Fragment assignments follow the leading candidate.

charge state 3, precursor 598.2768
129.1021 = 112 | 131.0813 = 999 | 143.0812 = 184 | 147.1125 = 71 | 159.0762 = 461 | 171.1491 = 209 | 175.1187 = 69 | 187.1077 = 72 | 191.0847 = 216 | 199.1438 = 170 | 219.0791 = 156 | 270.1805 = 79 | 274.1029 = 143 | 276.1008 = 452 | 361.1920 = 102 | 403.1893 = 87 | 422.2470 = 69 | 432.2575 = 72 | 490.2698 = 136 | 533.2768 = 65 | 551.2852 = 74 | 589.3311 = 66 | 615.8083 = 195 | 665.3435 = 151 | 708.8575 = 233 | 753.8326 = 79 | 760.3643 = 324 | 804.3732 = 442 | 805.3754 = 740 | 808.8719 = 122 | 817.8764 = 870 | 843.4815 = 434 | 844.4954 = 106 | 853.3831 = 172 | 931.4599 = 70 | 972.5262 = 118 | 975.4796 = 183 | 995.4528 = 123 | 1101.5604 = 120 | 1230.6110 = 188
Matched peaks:
* 131.08 = a(2)
* 817.88 = y(13)(2+)
* 159.08 = b(2)
* 843.48 = y(6)
* 760.36 = y(12)(2+)
* 708.86 = y(11)(2+)
* 615.81 = y(9)(2+)
* 1230.61 = y(9)
* 665.34 = y(10)(2+)
* 274.10 = b(3)
* 808.87 = y(13)-H2O(2+)
* 1101.56 = y(8)
* 972.53 = y(7)
* 129.10 = y(1)-H2O
* 551.29 = y(8)(2+)
* 187.11 = SV internal
* 432.26 = y(3)
* 147.11 = y(1)
* 422.25 = y(6)(2+)
Peptide: SADCSVEEEPWKREK (near certain, 99%)
Modified residues: none
Calculated monoisotopic mass: 1791.8098 Da
Mass error: -0.7 ppm
Backbone bonds with an ion: 10 of 14
Order not fixed by the main ion series: S1-A2, P10-K12, R13-E14

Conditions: The study covers Homo sapiens and Mus musculus. Sample details: strain: C57BL/6; material: cerebellum; genotype: Sacs knockout; extract: whole tissue lysate (8 M urea); method: Orbitrap Exploris 480. Protein digestion was performed with trypsin. Peptides were fragmented with HCD.